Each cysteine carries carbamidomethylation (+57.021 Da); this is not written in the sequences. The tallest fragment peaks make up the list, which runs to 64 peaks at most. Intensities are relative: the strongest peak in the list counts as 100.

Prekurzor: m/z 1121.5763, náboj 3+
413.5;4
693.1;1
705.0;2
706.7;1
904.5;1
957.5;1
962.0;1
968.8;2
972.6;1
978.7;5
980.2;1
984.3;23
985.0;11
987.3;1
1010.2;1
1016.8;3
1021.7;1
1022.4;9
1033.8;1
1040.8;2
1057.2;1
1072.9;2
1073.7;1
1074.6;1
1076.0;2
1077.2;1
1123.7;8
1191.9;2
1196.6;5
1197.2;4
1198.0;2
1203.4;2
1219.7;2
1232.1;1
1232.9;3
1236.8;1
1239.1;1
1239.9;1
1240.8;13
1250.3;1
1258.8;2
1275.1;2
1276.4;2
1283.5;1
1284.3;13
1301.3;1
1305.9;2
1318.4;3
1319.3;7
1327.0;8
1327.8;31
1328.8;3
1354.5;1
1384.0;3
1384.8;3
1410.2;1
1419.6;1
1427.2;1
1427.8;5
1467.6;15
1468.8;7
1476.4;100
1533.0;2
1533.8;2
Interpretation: [+42.0106]-SGLLPSLSSSFPLVQSEALGMPRTHGPKPSEN
Certainty: strong, 90%
Next best: none found
Formula: C147H236N40O48S; Explained intensity: 13%; Backbone bonds with an ion: 5 of 31; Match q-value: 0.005; From protein: Multifunctional protein ura1 (ura1, Q09794); Position in protein: 2-33; Species: Schizosaccharomyces pombe; Precursor neutral mass: 3361.707 Da; Order taken from the database: S1-L4, P5-S6, L7-S10, F11-V14, Q15-M21, P22-N32
Annotated peaks: y28^3 984.3; y22^2 1196.6; b14 1427.8; b4 413.5; y26^2 1384.0; y11 1219.7; y18^2 968.8

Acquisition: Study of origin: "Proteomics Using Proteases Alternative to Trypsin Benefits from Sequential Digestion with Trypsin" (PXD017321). Material from Schizosaccharomyces pombe OY26 was analysed. The study compares proteases alternative to trypsin (elastase, AspN, GluC, chymotrypsin, proteinase K), alone or in sequential digestion with trypsin, for protein identification and sequence coverage in fission yeast whole cell lysates. The runs deposited here are replicate digests of one lysate with AspN or GluC. Proteins were cut into peptides with Asp-N. Spectra were recorded on LTQ Orbitrap Elite using CID fragmentation. Fragment m/z values are accurate only to about 0.5.